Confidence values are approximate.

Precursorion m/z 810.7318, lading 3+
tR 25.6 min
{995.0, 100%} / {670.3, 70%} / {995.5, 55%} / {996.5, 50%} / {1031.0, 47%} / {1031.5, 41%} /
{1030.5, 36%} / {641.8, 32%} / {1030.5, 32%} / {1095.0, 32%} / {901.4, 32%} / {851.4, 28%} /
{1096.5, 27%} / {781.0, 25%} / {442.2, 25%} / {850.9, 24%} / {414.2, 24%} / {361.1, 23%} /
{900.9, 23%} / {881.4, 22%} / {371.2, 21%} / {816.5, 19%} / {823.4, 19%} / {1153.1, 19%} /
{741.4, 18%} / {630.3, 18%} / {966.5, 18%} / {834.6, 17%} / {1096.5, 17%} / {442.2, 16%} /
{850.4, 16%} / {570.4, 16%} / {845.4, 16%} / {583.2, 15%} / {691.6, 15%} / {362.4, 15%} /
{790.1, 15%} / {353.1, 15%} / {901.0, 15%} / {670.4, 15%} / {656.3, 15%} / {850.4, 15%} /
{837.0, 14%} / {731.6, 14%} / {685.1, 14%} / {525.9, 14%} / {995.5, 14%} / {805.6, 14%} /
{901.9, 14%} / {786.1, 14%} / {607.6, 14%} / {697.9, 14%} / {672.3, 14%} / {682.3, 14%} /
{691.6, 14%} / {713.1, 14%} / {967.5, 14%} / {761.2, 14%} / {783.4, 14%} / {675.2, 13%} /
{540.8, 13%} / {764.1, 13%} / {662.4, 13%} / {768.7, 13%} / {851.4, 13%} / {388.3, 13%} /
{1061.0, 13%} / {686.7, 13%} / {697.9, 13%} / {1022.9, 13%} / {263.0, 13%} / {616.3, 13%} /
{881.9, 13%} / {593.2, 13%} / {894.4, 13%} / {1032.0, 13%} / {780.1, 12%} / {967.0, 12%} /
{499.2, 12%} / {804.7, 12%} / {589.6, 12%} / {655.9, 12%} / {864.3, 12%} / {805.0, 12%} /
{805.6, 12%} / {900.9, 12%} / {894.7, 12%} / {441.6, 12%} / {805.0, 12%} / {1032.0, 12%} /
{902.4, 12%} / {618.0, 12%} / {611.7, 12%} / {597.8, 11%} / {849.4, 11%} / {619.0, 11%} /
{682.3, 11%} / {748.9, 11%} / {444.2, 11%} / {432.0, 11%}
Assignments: 444.2 (y4), 670.3 (y6), 741.4 (y7), 641.8 (y12 2+), 697.9 (y13 2+), 850.4 (y16 2+), 901.4 (y17 2+), 995.0 (y19 2+), 1031.0 (y20 2+), 1095.0 (y21 2+), 371.2 (b4), 442.2 (b5), 499.2 (b6), 630.3 (b7), 845.4 (b17 2+), 353.1 (b4-H2O), 966.5 (y18 2+ or y8-NH3)
Best hit: AGIEAGMTGM(ox)TISGGPK(gg)APEPTAR [0.98]
Mods: oxidation on M10 and a diglycine remnant of ubiquitin on K17; Error: +2.3 ppm; Share of listed intensity explained: 27%; Bonds covered: 11 of 23; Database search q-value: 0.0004; Protein: Protein kinase A (B5THA3); Position in protein: 25-48; Residues whose order the peaks leave open: A1-I3, G9-T11, S13-K17, P19-E20, P21-R24

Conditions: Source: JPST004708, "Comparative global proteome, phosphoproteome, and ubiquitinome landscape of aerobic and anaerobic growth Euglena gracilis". The sample was taken from Euglena gracilis. Sample conditions: strain: NIES-48; material: cells; treatment: aerobic; medium: nitrogen-free modified Cramer-Myers medium pH 3.5; extract: K-epsilon-GG ubiquitin remnant peptide enrichment; method: timsTOF HT, 60 min gradient, DDA. The protein sample was treated with trypsin for digestion. MS2 resolution: low (0.5 m/z tolerance).